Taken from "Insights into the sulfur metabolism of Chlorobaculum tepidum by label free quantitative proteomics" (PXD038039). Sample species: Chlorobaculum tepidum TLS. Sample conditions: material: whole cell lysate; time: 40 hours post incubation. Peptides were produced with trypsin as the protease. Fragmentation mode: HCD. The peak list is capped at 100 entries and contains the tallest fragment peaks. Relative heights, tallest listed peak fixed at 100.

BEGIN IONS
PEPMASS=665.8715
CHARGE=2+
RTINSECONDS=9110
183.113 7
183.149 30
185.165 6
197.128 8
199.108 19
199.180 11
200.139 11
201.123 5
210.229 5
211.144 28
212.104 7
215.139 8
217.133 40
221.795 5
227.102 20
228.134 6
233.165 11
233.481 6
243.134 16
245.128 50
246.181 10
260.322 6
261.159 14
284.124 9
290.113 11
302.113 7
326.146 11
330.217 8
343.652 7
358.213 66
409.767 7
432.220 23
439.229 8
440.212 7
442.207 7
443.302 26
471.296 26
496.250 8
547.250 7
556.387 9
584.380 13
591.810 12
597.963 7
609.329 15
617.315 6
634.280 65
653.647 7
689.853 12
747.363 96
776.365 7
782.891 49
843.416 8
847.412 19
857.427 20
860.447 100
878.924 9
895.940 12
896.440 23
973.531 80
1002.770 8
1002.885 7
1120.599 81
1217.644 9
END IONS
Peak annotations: y3 = 432.220, y4 = 547.250, y5 = 634.280, y6 = 747.363, y7 = 860.447, y8 = 973.531, y9 = 1120.599, y10 = 1217.644, y10++ = 609.329, b2 = 211.144, b3 = 358.213, b4 = 471.296, b5 = 584.380, y7-NH3 = 843.416, a2 = 183.149, a3 = 330.217, a4 = 443.302, a5 = 556.387, int(LS-H2O) = 183.113, int(LS) = 201.123, int(PF-CO) = 217.133, int(FL-CO) = 233.165, int(PF) = 245.128, int(FL) = 261.159
Possible peptides:
1. LPFLLLSDQER (0.99)
PTMs: none | Theoretical neutral mass: 1329.7293 Da | Precursor error: -0.6 ppm | Explained intensity: 66% | Cleavages seen: 8 of 10 | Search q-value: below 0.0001 | From protein: thioredoxin-dependent peroxiredoxin (bcp-2, Q8KAZ7) | Taxon: Chlorobaculum tepidum